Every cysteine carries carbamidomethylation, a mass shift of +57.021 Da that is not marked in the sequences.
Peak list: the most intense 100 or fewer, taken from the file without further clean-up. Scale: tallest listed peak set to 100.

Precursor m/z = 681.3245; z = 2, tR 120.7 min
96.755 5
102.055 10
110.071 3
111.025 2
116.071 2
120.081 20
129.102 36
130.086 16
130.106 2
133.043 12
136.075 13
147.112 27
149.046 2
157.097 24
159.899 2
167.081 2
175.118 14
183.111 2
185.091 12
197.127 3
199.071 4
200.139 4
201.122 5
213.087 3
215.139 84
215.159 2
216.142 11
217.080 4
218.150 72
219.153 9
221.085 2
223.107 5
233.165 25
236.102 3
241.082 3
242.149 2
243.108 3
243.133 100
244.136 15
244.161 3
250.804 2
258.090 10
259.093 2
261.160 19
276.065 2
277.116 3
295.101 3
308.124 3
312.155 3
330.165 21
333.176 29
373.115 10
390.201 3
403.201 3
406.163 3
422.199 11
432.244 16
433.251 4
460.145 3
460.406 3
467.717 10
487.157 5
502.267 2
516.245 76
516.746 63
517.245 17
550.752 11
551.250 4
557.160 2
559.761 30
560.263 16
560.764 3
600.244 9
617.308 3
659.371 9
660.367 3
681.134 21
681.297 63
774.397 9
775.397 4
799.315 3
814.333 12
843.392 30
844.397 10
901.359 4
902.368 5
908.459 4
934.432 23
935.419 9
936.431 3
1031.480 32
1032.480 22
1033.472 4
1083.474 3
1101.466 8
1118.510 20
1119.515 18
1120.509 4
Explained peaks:
mz,ion
175.118,y1 +R
403.201,y3 +NN
502.267,y4 +V
617.308,y5 +D
843.392,y7 +PE
422.199,y7²⁺
1101.466,y9 +EE
261.160,b2 +LF
390.201,b3 +E
1083.474,y9-H2O
233.165,a2
102.055,imm. E
120.081,imm. F
844.397,y7 iso1
Candidate: LFEEPEDVNNR
Posterior probability: 0.90
Intensity explained: 12% | Bonds covered: 7 of 10 | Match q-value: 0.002 | From protein: Serine/threonine-protein phosphatase 2A 55 kDa regulatory subunit B (TRIADDRAFT_50614, B3S3G1) | Location: 258-268 | Measured neutral mass: 1360.634 Da

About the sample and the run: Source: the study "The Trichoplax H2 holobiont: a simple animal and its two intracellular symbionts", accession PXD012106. The sample was sourced from Trichoplax sp. H2. Experimental condition: material: whole animals. The proteins underwent trypsin digestion. Instrument: Q Exactive (fragmentation by HCD).